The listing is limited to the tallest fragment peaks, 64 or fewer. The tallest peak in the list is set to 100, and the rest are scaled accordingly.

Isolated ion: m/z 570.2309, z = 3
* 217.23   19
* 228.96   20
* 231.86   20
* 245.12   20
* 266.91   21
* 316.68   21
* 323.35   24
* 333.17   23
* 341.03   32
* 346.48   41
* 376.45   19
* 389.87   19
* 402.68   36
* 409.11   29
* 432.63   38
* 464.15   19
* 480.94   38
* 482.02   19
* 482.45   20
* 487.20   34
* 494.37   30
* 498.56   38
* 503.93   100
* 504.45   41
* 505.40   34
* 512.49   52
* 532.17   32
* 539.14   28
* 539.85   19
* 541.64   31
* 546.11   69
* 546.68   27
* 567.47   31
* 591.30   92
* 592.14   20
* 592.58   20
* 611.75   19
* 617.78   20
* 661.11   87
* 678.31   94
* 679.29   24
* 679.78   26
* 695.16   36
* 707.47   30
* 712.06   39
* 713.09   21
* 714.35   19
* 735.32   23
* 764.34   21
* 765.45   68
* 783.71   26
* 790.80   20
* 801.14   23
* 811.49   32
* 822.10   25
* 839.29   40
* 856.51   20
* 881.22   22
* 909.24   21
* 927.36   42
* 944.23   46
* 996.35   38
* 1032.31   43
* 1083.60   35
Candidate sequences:
* SEQHGSSSGSSSSYGQH: almost certain, 99%
Modified residues: none
Chemical formula: C66H97N23O31
Matched intensity: 29%
Protein match: Hornerin (HRNR, Q86YZ3)
Residues: 970-986
Protein's organism: Homo sapiens
Residues whose order the peaks leave open: Q3-G5, G9-S10, G15-H17
Ions assigned: b(2) at 217.23, y(3) at 341.03, y(15)^3+ or y(10)^2+ at 498.56, y(4) at 504.45, b(5) at 539.14, y(5) at 591.30, y(5) 13C at 592.14, y(6) at 678.31, y(6) 13C at 679.29, y(7) at 765.45, y(16)^2+ at 811.49, y(9) at 909.24, b(10) at 944.23, y(10) at 996.35, y(11) at 1083.60

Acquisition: The sample was taken from Arabidopsis thaliana. Recorded for this sample: genotype: DCS5 overexpression (YFP tag); treatment: immunoprecipitation bait DCS5 (YFP tag). The digest was prepared with trypsin. Fragmentation was carried out by HCD, with Orbitrap Fusion as the instrument. Fragment masses are of low resolution, good to about 0.5 m/z.